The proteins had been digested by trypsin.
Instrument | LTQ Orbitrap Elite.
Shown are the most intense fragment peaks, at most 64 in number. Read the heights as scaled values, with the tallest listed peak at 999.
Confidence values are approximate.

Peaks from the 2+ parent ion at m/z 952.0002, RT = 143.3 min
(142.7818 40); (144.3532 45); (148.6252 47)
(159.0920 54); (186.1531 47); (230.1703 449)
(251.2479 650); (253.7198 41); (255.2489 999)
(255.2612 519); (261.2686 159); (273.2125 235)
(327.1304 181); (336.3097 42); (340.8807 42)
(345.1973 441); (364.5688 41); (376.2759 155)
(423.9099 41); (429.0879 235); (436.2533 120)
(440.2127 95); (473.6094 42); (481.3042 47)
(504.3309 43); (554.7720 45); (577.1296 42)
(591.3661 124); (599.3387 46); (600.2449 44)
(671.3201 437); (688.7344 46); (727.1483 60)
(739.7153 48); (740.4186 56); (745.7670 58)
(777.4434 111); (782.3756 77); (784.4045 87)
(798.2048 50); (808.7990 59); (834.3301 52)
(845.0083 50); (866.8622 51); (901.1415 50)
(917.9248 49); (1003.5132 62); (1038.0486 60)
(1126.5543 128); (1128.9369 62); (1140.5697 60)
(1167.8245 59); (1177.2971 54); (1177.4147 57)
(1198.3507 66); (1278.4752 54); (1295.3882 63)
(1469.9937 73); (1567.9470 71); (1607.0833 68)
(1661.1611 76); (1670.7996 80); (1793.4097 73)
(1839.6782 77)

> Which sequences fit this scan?
[+229.1629]-DPNDLLNDWSQK[+229.1629] [0.99]

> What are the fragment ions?
376.2759 y1, 504.3309 y2, 591.3661 y3, 777.4434 y4, 345.1973 b1, 671.3201 b4, 784.4045 b5, 1126.5543 b8, 327.1304 internal PND, 440.2127 internal PNDL, 159.0920 immonium W, 230.1703 tag ion